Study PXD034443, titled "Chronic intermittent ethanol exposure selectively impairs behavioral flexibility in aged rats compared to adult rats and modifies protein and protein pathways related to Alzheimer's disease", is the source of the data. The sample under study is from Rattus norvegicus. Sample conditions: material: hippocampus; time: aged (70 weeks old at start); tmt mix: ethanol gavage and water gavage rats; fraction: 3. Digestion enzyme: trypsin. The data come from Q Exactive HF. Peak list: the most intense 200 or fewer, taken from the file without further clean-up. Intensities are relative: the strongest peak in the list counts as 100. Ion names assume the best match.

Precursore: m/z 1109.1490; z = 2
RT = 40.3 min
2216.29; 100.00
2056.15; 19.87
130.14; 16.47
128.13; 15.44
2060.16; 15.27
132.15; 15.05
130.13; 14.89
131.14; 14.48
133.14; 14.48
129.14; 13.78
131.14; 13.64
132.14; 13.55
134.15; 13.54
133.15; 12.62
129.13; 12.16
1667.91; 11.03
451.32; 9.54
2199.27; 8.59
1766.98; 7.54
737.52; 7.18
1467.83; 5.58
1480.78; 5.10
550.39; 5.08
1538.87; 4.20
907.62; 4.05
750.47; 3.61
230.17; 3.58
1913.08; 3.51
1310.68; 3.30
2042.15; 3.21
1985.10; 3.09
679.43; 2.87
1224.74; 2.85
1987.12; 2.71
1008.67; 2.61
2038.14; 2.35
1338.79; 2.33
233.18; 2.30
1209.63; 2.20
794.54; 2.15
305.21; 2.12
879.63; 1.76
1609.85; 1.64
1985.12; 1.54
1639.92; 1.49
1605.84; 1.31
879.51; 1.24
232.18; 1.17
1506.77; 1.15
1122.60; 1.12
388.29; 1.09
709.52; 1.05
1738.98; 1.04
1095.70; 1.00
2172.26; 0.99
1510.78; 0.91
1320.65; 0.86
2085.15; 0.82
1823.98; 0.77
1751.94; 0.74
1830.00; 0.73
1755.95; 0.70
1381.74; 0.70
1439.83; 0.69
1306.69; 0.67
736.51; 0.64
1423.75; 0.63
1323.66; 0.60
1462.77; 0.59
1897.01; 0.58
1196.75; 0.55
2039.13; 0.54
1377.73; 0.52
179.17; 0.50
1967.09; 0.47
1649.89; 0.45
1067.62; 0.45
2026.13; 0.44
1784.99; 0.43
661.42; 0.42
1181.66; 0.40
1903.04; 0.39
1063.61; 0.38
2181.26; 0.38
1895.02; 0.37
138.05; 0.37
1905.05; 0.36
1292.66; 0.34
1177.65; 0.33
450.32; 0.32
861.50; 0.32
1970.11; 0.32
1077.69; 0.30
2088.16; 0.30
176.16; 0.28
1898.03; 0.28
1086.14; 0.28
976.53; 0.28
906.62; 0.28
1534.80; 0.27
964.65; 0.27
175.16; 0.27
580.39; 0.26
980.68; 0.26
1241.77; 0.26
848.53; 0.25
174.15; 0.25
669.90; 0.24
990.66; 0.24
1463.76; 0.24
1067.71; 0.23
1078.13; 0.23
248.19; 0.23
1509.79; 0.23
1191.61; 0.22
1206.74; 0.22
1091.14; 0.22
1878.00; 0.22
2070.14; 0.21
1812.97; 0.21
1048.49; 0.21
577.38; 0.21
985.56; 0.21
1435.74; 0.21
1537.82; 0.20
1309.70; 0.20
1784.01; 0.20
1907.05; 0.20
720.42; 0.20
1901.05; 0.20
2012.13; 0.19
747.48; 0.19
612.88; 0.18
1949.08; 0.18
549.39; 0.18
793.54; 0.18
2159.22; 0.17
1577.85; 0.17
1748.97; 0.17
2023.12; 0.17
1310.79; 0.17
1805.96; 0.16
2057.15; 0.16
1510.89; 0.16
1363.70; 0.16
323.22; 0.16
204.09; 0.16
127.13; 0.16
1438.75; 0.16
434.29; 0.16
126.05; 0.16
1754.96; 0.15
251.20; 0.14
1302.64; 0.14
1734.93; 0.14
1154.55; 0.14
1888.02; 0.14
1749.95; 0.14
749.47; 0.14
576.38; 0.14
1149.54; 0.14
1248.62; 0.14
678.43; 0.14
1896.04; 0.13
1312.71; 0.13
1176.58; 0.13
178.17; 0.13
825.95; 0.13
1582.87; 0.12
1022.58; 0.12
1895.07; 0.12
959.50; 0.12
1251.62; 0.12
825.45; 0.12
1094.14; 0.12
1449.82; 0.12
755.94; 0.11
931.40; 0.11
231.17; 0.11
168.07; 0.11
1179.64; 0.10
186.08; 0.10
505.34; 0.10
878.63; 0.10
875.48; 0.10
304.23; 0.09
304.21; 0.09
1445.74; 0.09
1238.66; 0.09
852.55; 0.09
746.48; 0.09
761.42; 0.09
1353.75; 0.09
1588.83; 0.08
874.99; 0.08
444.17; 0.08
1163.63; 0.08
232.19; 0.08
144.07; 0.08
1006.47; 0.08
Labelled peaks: 127.13 tag reporter, 128.13 tag reporter, 129.13 tag reporter, 129.14 tag reporter, 130.13 tag reporter, 130.14 tag reporter, 131.14 tag reporter, 131.14 tag reporter, 132.14 tag reporter, 132.15 tag reporter, 133.14 tag reporter, 133.15 tag reporter, 134.15 tag reporter, 305.21 whole tag, 434.29 y1-NH3, 444.17 internal ENEA, 451.32 y1, 550.39 y2, 612.88 b6^2+, 661.42 y3-H2O, 669.90 b7^2+, 679.43 y3, 709.52 a1, 737.52 b1, 750.47 y4, 761.42 b9-NH3^2+, 794.54 b2, 825.45 b10-H2O^2+, 861.50 y5-H2O, 874.99 b11-H2O^2+, 875.48 b11-NH3^2+, 879.51 y5, 879.63 a3, 907.62 b3, 976.53 y6-NH3, 980.68 a4, 990.66 b4-H2O, 1008.67 b4, 1067.71 a5, 1077.69 b5-H2O, 1095.70 b5, 1122.60 y7, 1191.61 y8-H2O, 1196.75 a6, 1206.74 b6-H2O, 1209.63 y8, 1224.74 b6, 1292.66 y9-H2O, 1310.68 y9, 1310.79 a7, 1338.79 b7, 1423.75 y10, 1439.83 a8, 1449.82 b8-H2O, 1462.77 y11-H2O, 1467.83 b8, 1480.78 y11, 1538.87 b9, 1639.92 a10, 1649.89 b10-H2O, 1667.91 b10, 1738.98 a11, 1748.97 b11-H2O, 1766.98 b11
Shortlist:
#1 (tmtpro)-K(tmtpro)GITSENEAEVK(tmtpro) (99%)
Elemental formula: C78[13C]21H168N18[15N]6O31; Calculated monoisotopic mass: 2216.2834 Da; Precursor error: +0.0 ppm; Backbone bonds with an ion: 11 of 11; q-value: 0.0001; Taxon: Rattus norvegicus; Order taken from the database: none